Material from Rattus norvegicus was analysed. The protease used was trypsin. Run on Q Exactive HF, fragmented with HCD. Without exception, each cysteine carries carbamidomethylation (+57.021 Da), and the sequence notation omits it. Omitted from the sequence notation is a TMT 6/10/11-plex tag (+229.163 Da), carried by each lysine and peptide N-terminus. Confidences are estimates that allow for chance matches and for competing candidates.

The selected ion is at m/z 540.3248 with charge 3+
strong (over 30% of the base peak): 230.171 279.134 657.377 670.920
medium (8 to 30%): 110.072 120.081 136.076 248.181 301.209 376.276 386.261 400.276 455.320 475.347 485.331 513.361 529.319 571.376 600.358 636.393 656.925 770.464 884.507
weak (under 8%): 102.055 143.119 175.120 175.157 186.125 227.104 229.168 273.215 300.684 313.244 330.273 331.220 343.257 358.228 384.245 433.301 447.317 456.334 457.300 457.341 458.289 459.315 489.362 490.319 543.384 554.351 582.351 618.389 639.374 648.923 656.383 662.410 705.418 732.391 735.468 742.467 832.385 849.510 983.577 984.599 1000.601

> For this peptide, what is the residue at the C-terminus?
Tyrosine, i.e. Y.

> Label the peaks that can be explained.
279.13 -> y2, 636.39 -> y3, 735.47 -> y4, 849.51 -> y5, 301.21 -> b1, 400.28 -> b2, 529.32 -> b3, 600.36 -> b4, 657.38 -> b5, 770.46 -> b6, 884.51 -> b7, 983.58 -> b8, 670.92 -> b9^2+, 582.35 -> b4-H2O, 639.37 -> b5-H2O, 662.41 -> b9-NH3^2+, 273.22 -> a1, 742.47 -> a6, 455.32 -> internal KP, 571.38 -> internal NVK, 102.06 -> immonium E, 136.08 -> immonium Y, 230.17 -> intact tag

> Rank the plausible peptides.
AVEAGLNVKPY
Estimated confidence: confident, 99%